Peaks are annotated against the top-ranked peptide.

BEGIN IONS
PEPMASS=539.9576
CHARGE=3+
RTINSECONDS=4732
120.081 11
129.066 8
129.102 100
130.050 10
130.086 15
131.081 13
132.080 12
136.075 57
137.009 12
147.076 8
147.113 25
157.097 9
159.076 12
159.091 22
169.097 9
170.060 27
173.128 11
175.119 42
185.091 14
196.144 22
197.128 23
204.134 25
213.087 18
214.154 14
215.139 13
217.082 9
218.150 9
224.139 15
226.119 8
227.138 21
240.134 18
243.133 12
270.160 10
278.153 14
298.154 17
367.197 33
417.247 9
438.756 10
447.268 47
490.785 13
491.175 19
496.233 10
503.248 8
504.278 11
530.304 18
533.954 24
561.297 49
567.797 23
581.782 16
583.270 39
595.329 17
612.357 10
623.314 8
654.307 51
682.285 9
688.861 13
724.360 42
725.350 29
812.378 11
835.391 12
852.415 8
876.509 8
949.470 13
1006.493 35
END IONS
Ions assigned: Y immonium = 136.075 | y1 = 175.119 | a2 = 214.154 | b2-H2O = 224.139 | y3 = 417.247 | y4 = 504.278 | prec-H2O^3+ = 533.954 | y5 = 561.297 | y10^2+ = 567.797 | y11-H2O^2+ = 623.314 | y12^2+ = 688.861 | y6 = 724.360 | y7-NH3 = 835.391 | y7 = 852.415 | y8 = 949.470 | y9 = 1006.493
Candidate sequences:
1. QLIEKGPQYGSLER - 0.99
Modified residues: none; Calculated mass: 1616.8522 Da; Explained intensity: 30%; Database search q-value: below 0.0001; Neutral mass: 1616.851 Da

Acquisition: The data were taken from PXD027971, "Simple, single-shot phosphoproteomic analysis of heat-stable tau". Species listed for the study: Macaca mulatta and Rattus norvegicus. Sample details: material: dorsolateral prefrontal cortex; time: 25.3 years of age; age group: aged; extract: heat-stable fraction, total lysate (unenriched). Enzyme used for proteolysis: trypsin. These spectra were measured on Q Exactive.